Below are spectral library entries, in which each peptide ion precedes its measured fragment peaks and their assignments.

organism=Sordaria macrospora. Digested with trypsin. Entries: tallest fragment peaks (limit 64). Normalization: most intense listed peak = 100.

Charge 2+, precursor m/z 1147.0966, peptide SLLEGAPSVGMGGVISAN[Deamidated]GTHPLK
* (173.128,4) = a2
* (201.123,9) = b2
* (227.139,2)
* (243.133,5) = internal LE
* (258.109,2) = internal EGA
* (266.151,3) = internal PSV-H2O
* (284.160,2) = internal PSV
* (296.196,4) = b3-H2O
* (300.155,6) = internal LEG
* (314.207,6) = b3
* (341.181,2) = internal PSVG
* (357.250,13) = y3
* (369.175,3)
* (371.193,3) = internal LEGA
* (394.208,2)
* (395.190,2)
* (396.224,2)
* (412.216,3)
* (422.201,4)
* (440.212,8)
* (443.250,3) = b4
* (458.223,5)
* (469.264,3)
* (472.221,2) = internal PSVGM
* (482.260,8) = b5-H2O
* (494.308,2) = y4
* (500.272,3) = b5
* (508.274,3)
* (525.300,3)
* (526.286,3)
* (543.314,7) = a6
* (553.299,13) = b6-H2O
* (571.308,12) = b6
* (652.378,28) = y6
* (657.336,2)
* (685.333,5)
* (767.404,20) = y7
* (798.419,4)
* (836.450,4) = b9-H2O
* (838.441,8) = y8
* (852.944,3) = y18-H2O++
* (854.453,3) = b9
* (861.944,23) = y18++
* (925.475,24) = y9
* (1038.555,22) = y10
* (1071.512,8)
* (1083.487,4)
* (1137.619,3) = y11
* (1194.652,9) = y12
* (1233.647,3) = y13-H2O
* (1251.670,28) = y13
* (1255.618,2)
* (1366.641,10)
* (1382.714,9) = y14
* (1421.731,6) = y15-H2O
* (1439.735,56) = y15
* (1538.797,8) = y16
* (1594.791,2)
* (1625.856,7)
* (1704.870,11) = y18-H2O
* (1722.894,100) = y18
* (1793.894,3)
* (1849.934,8)
* (1935.907,3)
How sure: high, 99%

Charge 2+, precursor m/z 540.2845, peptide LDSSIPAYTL
* (86.097,100) = immonium L/I
* (120.081,4)
* (132.102,38) = y1
* (136.076,50) = immonium Y
* (141.102,10) = internal PA-CO
* (169.097,49) = internal PA
* (183.112,13)
* (187.144,15)
* (199.180,4)
* (201.123,20) = a2
* (215.139,11) = y2-H2O
* (219.149,5)
* (227.176,4)
* (229.118,38) = b2
* (233.149,67) = y2
* (235.107,3) = internal AY
* (237.123,13) = internal YT-CO
* (252.133,2)
* (254.077,5)
* (265.118,22) = internal YT
* (270.144,12)
* (272.087,10) = internal DSS-H2O
* (290.099,4) = internal DSS
* (297.181,3)
* (298.140,5) = b3-H2O
* (304.166,5)
* (314.170,7)
* (316.150,8) = b3
* (332.159,51) = internal PAY
* (336.154,2) = internal AYT
* (342.203,4)
* (349.148,2)
* (351.201,3)
* (357.177,7)
* (367.160,23)
* (378.201,14) = y3-H2O
* (385.171,39) = b4-H2O
* (388.188,3)
* (396.212,9) = y3
* (397.207,3)
* (403.184,9) = b4
* (405.213,5)
* (411.225,2)
* (415.197,16)
* (417.250,5)
* (433.207,27) = internal PAYT
* (445.245,2) = internal IPAY
* (449.243,3) = y4-H2O
* (453.236,2)
* (470.262,8)
* (480.244,4)
* (488.274,10) = a5
* (498.254,12) = b5-H2O
* (516.264,6) = b5
* (546.291,41) = y5-H2O
* (553.260,3)
* (560.273,6)
* (564.302,35) = y5
* (571.271,3)
* (666.344,6) = b7-H2O
* (684.350,3) = b7
* (698.315,2)
* (716.319,2)
* (865.428,3)
How sure: high, 99%

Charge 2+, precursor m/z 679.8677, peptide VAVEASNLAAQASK
* (126.478,2)
* (129.103,4) = y1-H2O
* (130.087,2) = y1-NH3
* (133.043,2)
* (143.118,35) = a2
* (147.113,8) = y1
* (171.113,97) = b2
* (185.128,4) = internal LA
* (196.766,5)
* (197.130,5)
* (201.123,15) = internal VE-CO
* (225.159,24)
* (229.118,30) = internal VE
* (234.144,14) = y2
* (242.150,2)
* (270.181,28) = b3
* (271.141,2) = internal AAQ
* (282.145,5) = internal AVE-H2O
* (300.156,27) = internal AVE
* (305.182,19) = y3
* (315.169,2)
* (354.207,2)
* (369.177,3)
* (371.188,16)
* (371.238,2)
* (384.150,2)
* (386.202,6) = internal ASNL
* (399.227,8) = b4
* (403.157,2)
* (415.229,4) = y4-H2O
* (416.215,6) = y4-NH3
* (425.242,3)
* (433.240,16) = y4
* (440.213,3)
* (457.240,4)
* (467.174,3)
* (497.237,5)
* (504.278,39) = y5
* (515.248,2)
* (539.285,3) = b6-H2O
* (557.296,3) = b6
* (568.281,2)
* (575.314,53) = y6
* (639.311,3)
* (656.331,2)
* (668.323,5)
* (685.354,3)
* (688.400,23) = y7
* (727.369,2)
* (784.419,3) = b8
* (802.440,29) = y8
* (872.456,2) = y9-NH3
* (889.471,75) = y9
* (924.469,2)
* (942.505,3) = y10-H2O
* (943.473,4) = y10-NH3
* (960.508,100) = y10
* (1071.552,15) = y11-H2O
* (1072.523,6) = y11-NH3
* (1087.384,3)
* (1089.553,79) = y11
* (1169.602,3)
* (1188.623,22) = y12
* (1259.637,8)
How sure: high, 99%

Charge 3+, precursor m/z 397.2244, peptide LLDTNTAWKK
* (84.081,10) = immonium K-NH3
* (86.097,100) = immonium L/I
* (87.056,3) = immonium N
* (88.040,3) = immonium D
* (110.072,1)
* (120.081,1)
* (126.424,1)
* (126.436,1)
* (129.102,16) = y1-H2O
* (130.086,7) = y1-NH3
* (136.076,7)
* (144.066,7)
* (147.113,10) = y1
* (159.092,5) = immonium W
* (171.076,2)
* (183.113,3)
* (189.087,15) = internal DT-CO
* (196.524,3)
* (198.088,1) = internal TN-H2O
* (199.072,3) = internal DT-H2O
* (199.180,36) = a2
* (201.123,8) = internal LD-CO
* (216.097,7) = internal TN
* (217.082,8) = internal DT
* (227.175,7) = b2
* (229.118,9) = internal LD
* (251.151,2)
* (257.197,1) = y2-H2O
* (258.124,1) = internal AW
* (275.208,10) = y2
* (287.136,1) = internal NTA
* (298.154,8)
* (301.839,1)
* (313.112,1)
* (315.181,8) = internal WK
* (365.699,1) = y6-NH3++
* (374.213,2) = y6++
* (414.161,1)
* (424.735,7) = y7++
* (432.172,3) = internal DTNT
* (461.286,11) = y3
* (473.243,5) = y8-H2O++
* (482.249,13) = y8++
* (485.201,1)
* (503.210,1)
* (529.790,2) = y9-H2O++
* (532.323,12) = y4
* (538.791,5) = y9++
* (630.377,1)
* (633.371,17) = y5
* (689.293,1)
* (729.402,2) = y6-H2O
* (730.390,6) = y6-NH3
* (747.414,20) = y6
* (830.456,3) = y7-H2O
* (831.437,2) = y7-NH3
* (835.389,1)
* (848.465,13) = y7
* (927.464,2)
* (945.489,3)
* (946.461,1) = y8-NH3
* (963.488,8) = y8
How sure: high, 99%